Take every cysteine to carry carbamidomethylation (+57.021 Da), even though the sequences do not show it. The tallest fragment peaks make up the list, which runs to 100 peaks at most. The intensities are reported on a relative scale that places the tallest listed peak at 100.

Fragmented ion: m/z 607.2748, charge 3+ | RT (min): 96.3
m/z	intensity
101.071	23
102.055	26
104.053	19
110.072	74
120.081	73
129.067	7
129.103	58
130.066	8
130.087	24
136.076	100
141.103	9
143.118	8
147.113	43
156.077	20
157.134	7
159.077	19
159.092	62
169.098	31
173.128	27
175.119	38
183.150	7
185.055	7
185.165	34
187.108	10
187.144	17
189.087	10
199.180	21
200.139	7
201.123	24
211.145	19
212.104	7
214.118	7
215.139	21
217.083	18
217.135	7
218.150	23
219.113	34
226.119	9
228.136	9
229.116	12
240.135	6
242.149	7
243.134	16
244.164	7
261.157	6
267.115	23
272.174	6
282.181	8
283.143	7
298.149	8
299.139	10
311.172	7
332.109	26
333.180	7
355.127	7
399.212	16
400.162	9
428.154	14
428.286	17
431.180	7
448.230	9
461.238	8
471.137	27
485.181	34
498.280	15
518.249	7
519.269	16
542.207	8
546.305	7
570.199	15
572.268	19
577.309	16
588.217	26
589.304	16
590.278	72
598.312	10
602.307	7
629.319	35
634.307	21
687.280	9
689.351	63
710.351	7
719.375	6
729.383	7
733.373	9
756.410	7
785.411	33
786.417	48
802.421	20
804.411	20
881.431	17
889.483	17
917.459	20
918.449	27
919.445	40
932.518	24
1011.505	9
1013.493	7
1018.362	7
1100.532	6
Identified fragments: {"imm. Q": 101.071, "a1": 102.055, "y1-H2O": 129.103, "y1-NH3": 130.087, "y1": 147.113, "y2-H2O": 200.139, "y2-NH3": 201.123, "y2": 218.150, "internal-SED": 332.109, "y3": 333.180, "internal-VSED": 431.180, "y4": 461.238, "b4-H2O": 471.137, "b5-H2O": 570.199, "y5-H2O": 572.268, "b5": 588.217, "y5": 590.278, "b6": 687.280, "y6": 689.351, "y7-NH3": 785.411, "y7": 802.421, "y8": 917.459}
Best candidate: EEDDVVSEDLVEQDAK
Posterior probability: 0.99
Modifications: none
Chemical formula: C74H118N18O35
Calculated mass: 1818.8007 Da
Share of listed intensity explained: 29%
Bond coverage: 10 of 15
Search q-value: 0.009
Neutral mass: 1818.803 Da

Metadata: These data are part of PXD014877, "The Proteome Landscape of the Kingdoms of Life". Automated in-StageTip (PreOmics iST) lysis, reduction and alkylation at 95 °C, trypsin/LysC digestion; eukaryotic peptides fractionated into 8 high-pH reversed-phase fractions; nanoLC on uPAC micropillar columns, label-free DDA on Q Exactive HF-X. Sample conditions: organism: Gallus gallus; fraction: high-pH fraction 7. The protease here was trypsin. Peptide fragmentation: HCD.